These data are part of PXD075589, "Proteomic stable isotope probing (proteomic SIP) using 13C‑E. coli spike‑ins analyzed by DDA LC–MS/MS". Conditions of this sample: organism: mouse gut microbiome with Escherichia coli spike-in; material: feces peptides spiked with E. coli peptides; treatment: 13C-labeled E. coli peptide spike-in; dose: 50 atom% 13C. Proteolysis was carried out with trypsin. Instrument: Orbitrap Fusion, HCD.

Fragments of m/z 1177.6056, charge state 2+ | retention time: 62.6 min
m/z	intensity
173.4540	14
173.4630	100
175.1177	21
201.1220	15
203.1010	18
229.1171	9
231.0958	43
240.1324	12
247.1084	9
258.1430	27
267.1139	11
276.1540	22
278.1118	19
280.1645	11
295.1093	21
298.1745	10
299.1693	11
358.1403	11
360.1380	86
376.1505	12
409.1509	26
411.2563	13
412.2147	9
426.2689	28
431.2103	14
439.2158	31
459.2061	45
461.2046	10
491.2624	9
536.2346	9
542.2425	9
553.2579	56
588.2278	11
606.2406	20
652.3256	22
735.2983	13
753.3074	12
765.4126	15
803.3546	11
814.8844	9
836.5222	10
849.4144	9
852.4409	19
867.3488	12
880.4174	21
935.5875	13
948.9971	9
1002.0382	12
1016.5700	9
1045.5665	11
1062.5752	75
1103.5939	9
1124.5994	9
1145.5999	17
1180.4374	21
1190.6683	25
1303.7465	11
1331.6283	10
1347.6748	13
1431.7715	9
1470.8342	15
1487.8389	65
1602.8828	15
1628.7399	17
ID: TEEVM[Oxidation]FNPSLKPLSLVNYEK - 99%
Modifications: oxidation on M5
Formula: C106H168N24O34S
Monoisotopic mass: 2353.1875 Da
Error: +3.9 ppm
Share of listed intensity explained: 69%
Bond coverage: 15 of 19
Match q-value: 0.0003
Precursor neutral mass: 2353.197 Da
Ions assigned:
276.1540,y2
439.2158,y3
553.2579,y4
652.3256,y5
765.4126,y6
852.4409,y7
1062.5752,y9
1190.6683,y10
1303.7465,y11
1487.8389,y13
231.0958,b2
360.1380,b3
459.2061,b4
606.2406,b5
753.3074,b6
867.3488,b7
258.1430,y2-H2O
536.2346,y4-NH3
542.2425,b5-CH4SO
588.2278,b5-H2O
735.2983,b6-H2O
803.3546,b7-CH4SO
203.1010,a2
431.2103,a4
1145.5999,p-CH4SO^2
201.1220,internal-SL
229.1171,internal-EV
247.1084,internal-VM[Oxidation]
267.1139,internal-M[Oxidation]F-CO
278.1118,internal-NY
280.1645,internal-PSL-H2O
295.1093,internal-M[Oxidation]F
298.1745,internal-PSL
358.1403,internal-EVM[Oxidation]-H2O
376.1505,internal-EVM[Oxidation]
409.1509,internal-M[Oxidation]FN
411.2563,internal-PLSL
412.2147,internal-NPSL
426.2689,internal-PSLK